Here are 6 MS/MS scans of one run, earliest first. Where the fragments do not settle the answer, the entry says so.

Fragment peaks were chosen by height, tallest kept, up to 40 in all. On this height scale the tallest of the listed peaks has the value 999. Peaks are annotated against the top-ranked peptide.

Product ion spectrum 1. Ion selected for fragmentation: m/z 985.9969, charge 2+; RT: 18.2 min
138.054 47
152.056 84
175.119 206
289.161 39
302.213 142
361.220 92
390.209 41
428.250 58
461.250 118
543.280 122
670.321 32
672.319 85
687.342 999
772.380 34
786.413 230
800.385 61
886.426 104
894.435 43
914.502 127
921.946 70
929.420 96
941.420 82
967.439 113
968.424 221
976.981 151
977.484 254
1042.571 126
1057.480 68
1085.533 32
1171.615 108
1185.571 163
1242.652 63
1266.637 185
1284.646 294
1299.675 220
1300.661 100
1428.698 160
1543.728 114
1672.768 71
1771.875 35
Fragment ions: y1 at 175.12, y2 at 289.16, y3 at 390.21, y4 at 461.25, y6 at 687.34, y7 at 786.41, y8 at 914.50, y9 at 1042.57, y10 at 1171.62, y11 at 1242.65, y12 at 1299.68, y13 at 1428.70, y14 at 1543.73, y14++ at 772.38, y15 at 1672.77, y16 at 1771.88, y16++ at 886.43, y17++ at 921.95, b4 at 428.25, b5 at 543.28, b6 at 672.32, b8 at 800.39, b9 at 929.42, b10 at 1057.48, b11 at 1185.57, b12 at 1284.65, y6-NH3 at 670.32, b12-H2O at 1266.64, precursor-H2O++ at 976.98, precursor-NH3++ at 977.48
Plausible peptides:
1) KAVEDEGAEQKVPEATNR | 99%
Share of listed intensity explained: 82%; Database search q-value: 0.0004; Protein: Antithrombin-III (SERPINC1, A0A452RZB4); Protein positions: 62-79; Order not fixed by the main ion series: P13-E14

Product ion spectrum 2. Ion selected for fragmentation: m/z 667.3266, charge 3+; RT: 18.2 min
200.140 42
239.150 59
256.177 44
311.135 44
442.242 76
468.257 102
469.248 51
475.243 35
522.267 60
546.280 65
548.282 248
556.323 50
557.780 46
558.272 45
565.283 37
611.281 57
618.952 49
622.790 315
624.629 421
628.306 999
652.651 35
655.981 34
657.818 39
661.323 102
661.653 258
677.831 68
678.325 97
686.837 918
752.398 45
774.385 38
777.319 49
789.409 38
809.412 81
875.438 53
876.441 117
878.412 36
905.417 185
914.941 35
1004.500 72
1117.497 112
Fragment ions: y7 at 905.42, y9 at 1117.50, y11++ at 686.84, b5 at 628.31, b7++ at 442.24, b9++ at 548.28, y11-H2O++ at 677.83, y11-NH3++ at 678.33, y14-NH3++ at 878.41, b5-NH3 at 611.28, b13-NH3++ at 774.39, a2 at 200.14, precursor-H2O+++ at 661.32, precursor-NH3+++ at 661.65, int VR at 256.18, int DVRP at 468.26
Plausible peptides:
1) NLREDVRPDTPRDEC[Carbamidomethyl]K | 60%

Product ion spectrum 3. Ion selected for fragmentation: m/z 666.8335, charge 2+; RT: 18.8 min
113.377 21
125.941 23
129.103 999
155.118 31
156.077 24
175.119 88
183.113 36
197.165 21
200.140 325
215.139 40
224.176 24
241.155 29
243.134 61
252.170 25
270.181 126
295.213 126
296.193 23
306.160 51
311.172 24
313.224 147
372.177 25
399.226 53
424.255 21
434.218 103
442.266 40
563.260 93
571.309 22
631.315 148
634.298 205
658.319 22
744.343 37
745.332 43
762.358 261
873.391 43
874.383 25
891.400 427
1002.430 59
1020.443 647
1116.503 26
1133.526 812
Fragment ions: y1 at 175.12, y2 at 306.16, y3 at 434.22, y4 at 563.26, y5 at 634.30, y6 at 762.36, y7 at 891.40, y8 at 1020.44, y9 at 1133.53, y10++ at 631.32, b2 at 200.14, b3 at 313.22, b4 at 442.27, b5 at 571.31, y6-H2O at 744.34, y6-NH3 at 745.33, y7-H2O at 873.39, y8-H2O at 1002.43, y9-NH3 at 1116.50, b2-NH3 at 183.11, b3-H2O at 295.21, b4-H2O at 424.26, precursor-NH3++ at 658.32, int LE-CO at 215.14, int LE at 243.13, int LEE at 372.18
Plausible peptides:
1) AKLEEQAEQMR | 99%
Share of listed intensity explained: 73%; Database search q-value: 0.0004; Order not fixed by the main ion series: none

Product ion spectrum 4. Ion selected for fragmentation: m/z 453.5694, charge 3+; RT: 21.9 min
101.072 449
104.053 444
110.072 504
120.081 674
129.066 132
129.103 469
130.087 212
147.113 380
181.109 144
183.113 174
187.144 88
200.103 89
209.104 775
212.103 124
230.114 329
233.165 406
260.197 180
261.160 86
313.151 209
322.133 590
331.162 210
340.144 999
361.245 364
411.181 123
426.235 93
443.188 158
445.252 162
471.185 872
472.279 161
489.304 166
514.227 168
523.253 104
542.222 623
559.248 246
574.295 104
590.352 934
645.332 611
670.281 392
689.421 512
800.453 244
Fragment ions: y1 at 147.11, y2 at 260.20, y3 at 361.25, y4 at 489.30, y5 at 590.35, y6 at 689.42, b2 at 209.10, b3 at 340.14, b4 at 471.19, b5 at 542.22, b6 at 670.28, y1-H2O at 129.10, y1-NH3 at 130.09, y4-NH3 at 472.28, y7-NH3 at 800.45, b3-H2O at 322.13, a2 at 181.11, a4 at 443.19, a5 at 514.23, int AQ at 200.10, int TQ-H2O at 212.10, int TQ at 230.11, int TQT-H2O at 313.15, int TQT at 331.16, imm(Q) at 101.07, imm(M) at 104.05, imm(H) at 110.07
Plausible peptides:
1) HAMMAQVTQTLK | 99%
Share of listed intensity explained: 78%; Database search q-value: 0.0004; Order not fixed by the main ion series: H1-A2

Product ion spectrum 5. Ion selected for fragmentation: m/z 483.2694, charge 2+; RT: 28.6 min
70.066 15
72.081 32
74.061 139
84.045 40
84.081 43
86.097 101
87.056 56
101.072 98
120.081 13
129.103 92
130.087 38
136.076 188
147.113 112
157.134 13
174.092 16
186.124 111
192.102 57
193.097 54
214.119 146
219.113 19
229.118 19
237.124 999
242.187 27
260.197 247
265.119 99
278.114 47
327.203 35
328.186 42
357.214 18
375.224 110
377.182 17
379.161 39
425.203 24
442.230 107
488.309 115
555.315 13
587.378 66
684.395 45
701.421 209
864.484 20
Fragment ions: y1 at 147.11, y2 at 260.20, y3 at 375.22, y4 at 488.31, y5 at 587.38, y6 at 701.42, y7 at 864.48, b2 at 265.12, b3 at 379.16, y1-H2O at 129.10, y1-NH3 at 130.09, y2-H2O at 242.19, y3-H2O at 357.21, y6-NH3 at 684.40, a1 at 74.06, a2 at 237.12, int NV-CO at 186.12, int NV at 214.12, int LD at 229.12, int YN at 278.11, int NVL at 327.20, int VLD at 328.19, int YNV at 377.18, int NVLD at 442.23, imm(V) at 72.08, imm(K-NH3) at 84.08, imm(L/I) at 86.10, imm(N) at 87.06, imm(Y) at 136.08
Plausible peptides:
1) TYNVLDLK | 99%
Share of listed intensity explained: 90%; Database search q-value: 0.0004; Order not fixed by the main ion series: none

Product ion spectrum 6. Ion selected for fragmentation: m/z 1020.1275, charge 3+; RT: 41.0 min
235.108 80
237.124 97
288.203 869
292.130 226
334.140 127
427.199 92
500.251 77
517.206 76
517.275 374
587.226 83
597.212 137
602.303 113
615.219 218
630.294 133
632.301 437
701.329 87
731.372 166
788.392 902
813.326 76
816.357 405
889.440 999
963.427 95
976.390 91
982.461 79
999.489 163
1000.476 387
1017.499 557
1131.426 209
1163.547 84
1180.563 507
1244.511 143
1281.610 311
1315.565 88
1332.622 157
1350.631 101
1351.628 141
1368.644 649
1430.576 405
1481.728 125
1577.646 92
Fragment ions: y2 at 288.20, y4 at 517.28, y5 at 632.30, y6 at 731.37, y7 at 788.39, y8 at 889.44, y9 at 1017.50, y10 at 1180.56, y11 at 1281.61, y12 at 1368.64, y13 at 1481.73, b3 at 292.13, b5 at 615.22, b7 at 813.33, b10 at 1131.43, b11 at 1244.51, b13 at 1430.58, b14 at 1577.65, y4-NH3 at 500.25, y9-H2O at 999.49, y9-NH3 at 1000.48, y12-H2O at 1350.63, y12-NH3 at 1351.63, b5-H2O at 597.21, a5 at 587.23, int ADF at 334.14, int PTTC[Carbamidomethyl]G at 517.21, int PTTC[Carbamidomethyl]GI at 630.29
Plausible peptides:
1) FGSYC[Carbamidomethyl]PTTC[Carbamidomethyl]GIADFLSTYQTGVDNDLR | 99%
Share of listed intensity explained: 86%; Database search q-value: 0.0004; Order not fixed by the main ion series: F1-S3, Y4-C5, P6-T7, T8-G10, A12-D13, N24-D25, L26-R27

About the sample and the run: This sample is of Ursus arctos arctos origin. Experimental condition: material: blood plasma (EDTA); extract: 50K MWCO filter permeate. The digesting enzyme was trypsin. Instrument: Q Exactive HF (fragmentation by HCD).